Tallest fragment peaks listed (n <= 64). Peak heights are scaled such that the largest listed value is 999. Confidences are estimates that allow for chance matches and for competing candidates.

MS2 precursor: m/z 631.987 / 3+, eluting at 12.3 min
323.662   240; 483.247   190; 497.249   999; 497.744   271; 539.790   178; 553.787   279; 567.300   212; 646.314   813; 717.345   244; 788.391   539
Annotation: y6 646.314; y6²⁺ 323.662; y7 717.345; y8 788.391; b5 567.300; b10²⁺ 497.249; b11²⁺ 553.787
Peptide matches:
  TRTHAPASGNLAAPSSAER (90%)
Modified residues: none
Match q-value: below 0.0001
From protein: Translation initiation factor IF-2 (infB, Q9AC25)
Residues the ladder does not order: T1-A5, P6-N10, P14-R19

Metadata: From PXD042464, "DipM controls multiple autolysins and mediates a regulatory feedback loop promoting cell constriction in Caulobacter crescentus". The biological material was derived from Caulobacter vibrioides. Sample details: strain: NA1000 derivative; material: cells; extract: anti-FLAG co-immunoprecipitation after formaldehyde crosslinking. Protease for the digest: trypsin. Setup: Q Exactive Plus, HCD.